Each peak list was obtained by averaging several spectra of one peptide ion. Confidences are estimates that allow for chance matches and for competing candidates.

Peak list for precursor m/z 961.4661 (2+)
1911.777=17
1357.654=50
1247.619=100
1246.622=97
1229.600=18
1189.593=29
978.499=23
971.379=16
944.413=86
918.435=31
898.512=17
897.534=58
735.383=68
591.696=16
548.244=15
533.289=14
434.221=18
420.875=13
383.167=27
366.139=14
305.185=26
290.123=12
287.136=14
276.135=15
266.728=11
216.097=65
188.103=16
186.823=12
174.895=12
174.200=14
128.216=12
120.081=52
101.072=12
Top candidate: SQAGGFQGPNGSVTTVESAK
Confidence: 99%
Lower-ranked matches: none
PTMs: none | Molecular formula: C80H128N24O31 | Explained intensity: 74% | Bond coverage: 10 of 19 | Order not fixed by the main ion series: S1-Q2, G4-F6, P9-N10, G11-V13, S18-K20
Peak assignments:
101.07	imm. Q
120.08	imm. F
188.10	a2
216.10	b2
276.14	FQ internal
287.14	b3
305.19	y3
383.17	b5-H2O
434.22	y4
533.29	y5
548.24	b6
735.38	y7
944.41	b10
978.50	y10
1189.59	y12
1229.60	y13-NH3
1246.62	y13
1247.62	y13 isotope
1357.65	y14-NH3

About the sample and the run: The sample was sourced from Escherichia coli. Dissociation method: HCD.